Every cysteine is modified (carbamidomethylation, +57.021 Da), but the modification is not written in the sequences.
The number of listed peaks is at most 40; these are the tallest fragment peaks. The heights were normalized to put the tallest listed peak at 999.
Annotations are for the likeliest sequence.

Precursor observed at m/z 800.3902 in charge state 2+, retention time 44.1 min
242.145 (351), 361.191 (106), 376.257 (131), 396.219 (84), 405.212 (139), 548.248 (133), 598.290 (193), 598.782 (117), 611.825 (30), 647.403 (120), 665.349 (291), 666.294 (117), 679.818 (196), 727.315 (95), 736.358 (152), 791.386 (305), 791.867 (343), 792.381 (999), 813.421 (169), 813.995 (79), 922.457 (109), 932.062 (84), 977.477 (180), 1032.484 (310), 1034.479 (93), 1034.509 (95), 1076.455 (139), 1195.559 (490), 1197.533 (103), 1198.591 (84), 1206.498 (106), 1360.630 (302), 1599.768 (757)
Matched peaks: 376.257 is y3 +TKK, 665.349 is y6 +SSD, 1032.484 is y9 +GYF, 1195.559 is y10 +Y, 598.290 is y10^2+, 679.818 is y11^2+ +Y, 736.358 is y12^2+ +I, 242.145 is b2 +QI, 405.212 is b3 +Y, 1206.498 is b10-18, 791.386 is p-18^2+, 791.867 is p-17^2+, 1599.768 is p
What it could be:
#1 QIYYGYFSSDTKK (prob. 99%)
Formula: C75H106N16O23 | Share of listed intensity explained: 54% | Bonds covered: 6 of 12 | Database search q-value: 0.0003 | Protein's organism: Flavobacterium johnsoniae | Precursor neutral mass: 1598.766 Da | Order not shown by the fragments: G5-F7, S8-D10, T11-K13

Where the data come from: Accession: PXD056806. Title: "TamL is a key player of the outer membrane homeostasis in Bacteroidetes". Sample from Flavobacterium johnsoniae. Sample details: medium: CYE medium. Enzyme: trypsin. Measurements were performed with timsTOF Pro as the instrument.